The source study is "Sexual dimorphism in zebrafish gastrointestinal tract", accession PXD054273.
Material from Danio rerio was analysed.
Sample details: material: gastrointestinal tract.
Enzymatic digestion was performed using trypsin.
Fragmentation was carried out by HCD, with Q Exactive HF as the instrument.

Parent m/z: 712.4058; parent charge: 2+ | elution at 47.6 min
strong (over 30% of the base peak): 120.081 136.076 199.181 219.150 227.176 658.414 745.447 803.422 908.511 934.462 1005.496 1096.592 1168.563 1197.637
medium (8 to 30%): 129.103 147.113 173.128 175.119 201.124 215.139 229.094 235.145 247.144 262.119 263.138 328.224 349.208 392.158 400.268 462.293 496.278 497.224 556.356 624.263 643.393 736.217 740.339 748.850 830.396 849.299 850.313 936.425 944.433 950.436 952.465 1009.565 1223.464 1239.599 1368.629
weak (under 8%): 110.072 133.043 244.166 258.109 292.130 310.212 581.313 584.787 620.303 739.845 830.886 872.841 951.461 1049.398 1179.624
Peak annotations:
199.18 a2
136.08 immonium Y
1197.64 y11
227.18 b2
908.51 y8
745.45 y7
658.41 y6
1096.59 y10
1009.57 y9
129.10 y1-H2O
462.29 y4
349.21 y3
328.22 b3
147.11 y1
496.28 y9-H2O^2
310.21 b3-H2O
1179.62 y11-H2O
Peptide matches:
* LLTSTYSPVLTTK | 99%
Chemical formula: C65H110N14O21; Calculated mass: 1422.7970 Da; Precursor error: +0.0 ppm; Cleavages seen: 9 of 12; From protein: X-prolyl aminopeptidase (aminopeptidase P) 2, membrane-bound (xpnpep2, Q6ZM25); Location: 369-381; Organism: Danio rerio; Order not fixed by the main ion series: P8-V9
Apparently also in the isolation window: VFNNYQEAYAMC[Carbamidomethyl]SGVRPK, charge 3, m/z 712.00; its peaks: y2 244.17, b2 247.14, y3 400.27, y5 556.36, y6 643.39, y7 803.42, y8 934.46, y9 1005.50, y10 1168.56, y11 1239.60